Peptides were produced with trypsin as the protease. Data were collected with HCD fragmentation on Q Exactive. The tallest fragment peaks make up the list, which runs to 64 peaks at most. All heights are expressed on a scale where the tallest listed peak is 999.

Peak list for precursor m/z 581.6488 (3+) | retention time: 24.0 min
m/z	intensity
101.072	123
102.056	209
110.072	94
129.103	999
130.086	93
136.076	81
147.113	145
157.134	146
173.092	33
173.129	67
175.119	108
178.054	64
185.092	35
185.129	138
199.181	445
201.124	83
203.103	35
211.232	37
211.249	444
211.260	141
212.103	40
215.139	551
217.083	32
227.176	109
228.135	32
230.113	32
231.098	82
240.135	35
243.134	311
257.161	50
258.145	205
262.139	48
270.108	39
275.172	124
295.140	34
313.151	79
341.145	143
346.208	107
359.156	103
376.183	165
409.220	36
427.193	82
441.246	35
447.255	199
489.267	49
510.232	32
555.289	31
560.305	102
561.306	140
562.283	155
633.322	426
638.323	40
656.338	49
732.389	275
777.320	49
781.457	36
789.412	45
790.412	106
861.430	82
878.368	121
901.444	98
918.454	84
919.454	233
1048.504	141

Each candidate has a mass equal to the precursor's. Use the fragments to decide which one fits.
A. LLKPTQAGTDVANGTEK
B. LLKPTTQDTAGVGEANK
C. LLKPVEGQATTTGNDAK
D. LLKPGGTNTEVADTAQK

Answer: D
The number of matched b and y ions is 2 for A, 2 for B, 2 for C and 10 for D.

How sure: confident
Ion assignments:
mz,ion
101.072,imm(Q)
102.056,imm(E)
129.103,y1-H2O
130.086,y1-NH3
147.113,y1
199.181,a2
212.103,internal PGG
227.176,b2
257.161,y2-H2O
258.145,y2-NH3
275.172,y2
313.151,internal PGGT
346.208,y3
359.156,internal ADTA
427.193,internal PGGTN
447.255,y4
562.283,y5
633.322,y6
732.389,y7
781.457,b8
861.430,y8